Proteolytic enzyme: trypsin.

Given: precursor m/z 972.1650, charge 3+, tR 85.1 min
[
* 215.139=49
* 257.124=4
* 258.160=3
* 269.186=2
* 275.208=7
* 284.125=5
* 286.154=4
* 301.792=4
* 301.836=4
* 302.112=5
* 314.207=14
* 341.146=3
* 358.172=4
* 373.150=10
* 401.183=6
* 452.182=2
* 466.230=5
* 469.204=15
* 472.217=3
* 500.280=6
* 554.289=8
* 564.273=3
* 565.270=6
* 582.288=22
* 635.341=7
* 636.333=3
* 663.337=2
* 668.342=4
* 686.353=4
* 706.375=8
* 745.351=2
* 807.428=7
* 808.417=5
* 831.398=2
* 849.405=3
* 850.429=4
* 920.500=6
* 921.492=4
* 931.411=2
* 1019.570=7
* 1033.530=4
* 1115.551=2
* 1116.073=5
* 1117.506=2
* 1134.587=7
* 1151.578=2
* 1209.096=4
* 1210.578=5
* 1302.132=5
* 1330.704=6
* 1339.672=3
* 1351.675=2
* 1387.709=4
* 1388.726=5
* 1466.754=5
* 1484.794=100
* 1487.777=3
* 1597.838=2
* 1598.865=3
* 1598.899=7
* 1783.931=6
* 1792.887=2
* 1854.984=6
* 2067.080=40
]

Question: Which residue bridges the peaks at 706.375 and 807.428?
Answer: Observed difference: 101.053. Matching residue: threonine (T). Residue mass: 101.048.

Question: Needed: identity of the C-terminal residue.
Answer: K, lysine.

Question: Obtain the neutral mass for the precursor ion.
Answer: Subtract 1.00728 from the m/z and multiply the result by 3: 2913.473 Da.

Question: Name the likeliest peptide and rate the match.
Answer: TLVWDAYPDAGQLPGPVDVLTAGTSDKK 0.99

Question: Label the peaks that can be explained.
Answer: 215.139 b2; 257.124 int AGQ; 258.160 int VW-CO; 275.208 y2; 284.125 int PDA; 286.154 int VW; 302.112 int WD; 314.207 b3; 341.146 int PDAG; 373.150 int WDA; 401.183 int VWD; 466.230 int PGPVD; 469.204 int PDAGQ; 472.217 int VWDA; 500.280 b4; 582.288 int PDAGQL; 635.341 y6; 668.342 b6-H2O; 686.353 b6; 706.375 y7; 807.428 y8; 831.398 b7-H2O; 849.405 b7; 920.500 y9; 1019.570 y10; 1033.530 y21(2+); 1134.587 y11; 1330.704 y13; 1484.794 y15

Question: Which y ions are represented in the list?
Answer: y2, y6, y7, y8, y9, y10, y11, y13, y15 and y21.

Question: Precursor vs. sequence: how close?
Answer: Calculated m/z 972.1659 implies an error of -1.0 ppm.